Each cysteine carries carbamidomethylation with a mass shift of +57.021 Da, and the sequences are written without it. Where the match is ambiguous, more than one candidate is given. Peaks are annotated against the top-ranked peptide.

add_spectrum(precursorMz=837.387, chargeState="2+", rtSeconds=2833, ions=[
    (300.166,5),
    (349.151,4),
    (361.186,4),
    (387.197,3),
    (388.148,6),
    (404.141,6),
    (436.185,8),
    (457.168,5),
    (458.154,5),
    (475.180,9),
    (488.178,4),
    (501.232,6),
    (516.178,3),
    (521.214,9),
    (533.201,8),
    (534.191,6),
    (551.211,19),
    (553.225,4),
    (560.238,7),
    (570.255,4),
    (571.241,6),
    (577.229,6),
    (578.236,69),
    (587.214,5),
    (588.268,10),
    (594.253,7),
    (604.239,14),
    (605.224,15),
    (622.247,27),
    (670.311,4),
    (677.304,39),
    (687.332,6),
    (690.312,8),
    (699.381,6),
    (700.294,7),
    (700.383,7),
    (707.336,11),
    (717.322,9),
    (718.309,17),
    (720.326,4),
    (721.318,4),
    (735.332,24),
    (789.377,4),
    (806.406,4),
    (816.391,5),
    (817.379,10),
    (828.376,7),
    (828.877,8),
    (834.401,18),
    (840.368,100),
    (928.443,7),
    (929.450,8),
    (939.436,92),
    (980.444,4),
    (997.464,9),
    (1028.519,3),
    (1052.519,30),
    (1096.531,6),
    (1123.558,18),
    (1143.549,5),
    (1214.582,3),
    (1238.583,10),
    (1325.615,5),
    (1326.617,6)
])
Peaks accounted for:
m/z 349.151: b3+
m/z 361.186: y3+
m/z 388.148: internal NSDA
m/z 404.141: internal SNSD
m/z 436.185: b4+
m/z 521.214: y4+
m/z 533.201: b5-H2O+
m/z 551.211: b5+
m/z 578.236: y5+
m/z 594.253: a6+
m/z 604.239: b6-H2O+
m/z 605.224: b6-NH3+
m/z 622.247: b6+
m/z 677.304: y6+
m/z 707.336: a7+
m/z 717.322: b7-H2O+
m/z 718.309: b7-NH3+
m/z 735.332: b7+
m/z 806.406: a8+
m/z 816.391: b8-H2O+
m/z 817.379: b8-NH3+
m/z 828.376: parent-H2O++
m/z 828.877: parent-NH3++
m/z 834.401: b8+
m/z 840.368: y7+
m/z 939.436: y8+
m/z 980.444: b9-NH3+
m/z 997.464: b9+
m/z 1052.519: y9+
m/z 1096.531: b10+
m/z 1123.558: y10+
m/z 1238.583: y11+
m/z 1325.615: y12+
m/z 1326.617: y12+ 13C
Peptide matches:
* FSNSDAIVYVGCGER | 0.99
Chemical formula: C71H108N20O25S | Calculated monoisotopic mass: 1672.7515 Da | Explained intensity: 79% | Cleavages seen: 10 of 14 | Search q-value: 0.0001 | Residues whose order the peaks leave open: F1-N3, G13-R15

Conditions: The sample was sourced from Adineta vaga. The sample: material: whole animal soluble protein extract. Cleavage enzyme: trypsin. Source instrument: timsTOF Pro.